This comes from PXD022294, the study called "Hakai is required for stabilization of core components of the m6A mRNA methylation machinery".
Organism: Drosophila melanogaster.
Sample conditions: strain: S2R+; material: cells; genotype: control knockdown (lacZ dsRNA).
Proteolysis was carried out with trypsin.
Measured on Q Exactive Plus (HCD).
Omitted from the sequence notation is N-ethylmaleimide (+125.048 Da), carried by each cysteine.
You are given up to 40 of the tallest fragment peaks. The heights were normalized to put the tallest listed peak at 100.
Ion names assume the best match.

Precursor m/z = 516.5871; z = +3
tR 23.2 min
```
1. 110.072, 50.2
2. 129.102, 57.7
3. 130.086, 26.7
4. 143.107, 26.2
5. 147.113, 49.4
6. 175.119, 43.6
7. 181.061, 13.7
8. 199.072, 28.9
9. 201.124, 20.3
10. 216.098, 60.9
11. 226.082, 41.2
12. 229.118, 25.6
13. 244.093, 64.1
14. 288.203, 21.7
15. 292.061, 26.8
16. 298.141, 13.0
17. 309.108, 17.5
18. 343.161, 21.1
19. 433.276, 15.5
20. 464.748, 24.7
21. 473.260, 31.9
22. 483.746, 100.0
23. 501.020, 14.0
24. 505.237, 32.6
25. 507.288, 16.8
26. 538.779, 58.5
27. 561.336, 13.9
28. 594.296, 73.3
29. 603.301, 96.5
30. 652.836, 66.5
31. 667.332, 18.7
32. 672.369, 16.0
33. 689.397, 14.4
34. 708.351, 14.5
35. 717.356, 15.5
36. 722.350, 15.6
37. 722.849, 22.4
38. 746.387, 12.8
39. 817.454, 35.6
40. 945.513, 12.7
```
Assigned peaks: 147.113 -> y1; 433.276 -> y4; 561.336 -> y5; 689.397 -> y6; 817.454 -> y7; 945.513 -> y8; 473.260 -> y8++; 538.779 -> y9++; 603.301 -> y10++; 652.836 -> y11++; 717.356 -> y12++; 244.093 -> b2; 343.161 -> b3; 129.102 -> y1-H2O; 130.086 -> y1-NH3; 672.369 -> y6-NH3; 464.748 -> y8-NH3++; 594.296 -> y10-H2O++; 708.351 -> y12-H2O++; 226.082 -> b2-H2O; 216.098 -> a2; 201.124 -> int(EV-CO); 229.118 -> int(EV)
Candidate: NEVEMQQQQTGKK
Confidence in the match: almost certain
Next best: nothing close
Calculated mass: 1546.7410 Da; Error: -1.0 ppm; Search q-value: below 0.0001; Measured neutral mass: 1546.739 Da